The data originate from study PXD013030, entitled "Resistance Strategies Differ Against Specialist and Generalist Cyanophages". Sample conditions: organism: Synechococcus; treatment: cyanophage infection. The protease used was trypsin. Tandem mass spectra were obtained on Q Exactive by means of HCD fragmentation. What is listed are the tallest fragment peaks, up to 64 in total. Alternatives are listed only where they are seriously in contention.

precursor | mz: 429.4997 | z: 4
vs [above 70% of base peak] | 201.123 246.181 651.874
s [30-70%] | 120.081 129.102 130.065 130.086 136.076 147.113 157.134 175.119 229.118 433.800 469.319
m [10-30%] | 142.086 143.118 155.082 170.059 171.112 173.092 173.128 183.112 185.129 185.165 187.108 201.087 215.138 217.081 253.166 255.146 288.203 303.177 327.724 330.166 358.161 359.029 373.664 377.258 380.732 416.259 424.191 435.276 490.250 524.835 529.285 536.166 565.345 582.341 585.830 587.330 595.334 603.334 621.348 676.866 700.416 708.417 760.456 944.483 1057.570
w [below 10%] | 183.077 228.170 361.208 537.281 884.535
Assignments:
| m/z | ion |
|---|---|
| 147.113 | y1 +K |
| 246.181 | y2 +V |
| 490.250 | y4 +DE |
| 603.334 | y5 +L |
| 595.334 | y9^2+ |
| 651.874 | y10^2+ +I |
| 708.417 | y11^2+ +I |
| 229.118 | b2 +VE |
| 129.102 | y1-H2O |
| 130.086 | y1-NH3 |
| 228.170 | y2-H2O |
| 201.123 | a2 |
| 358.161 | int. LDE |
| 587.330 | int. RPFK(+58.01) |
| 120.081 | imm. F |
Interpretation: VEAIIRPFK(+58.01)LDEVK [0.70]
Measured neutral mass: 1713.970 Da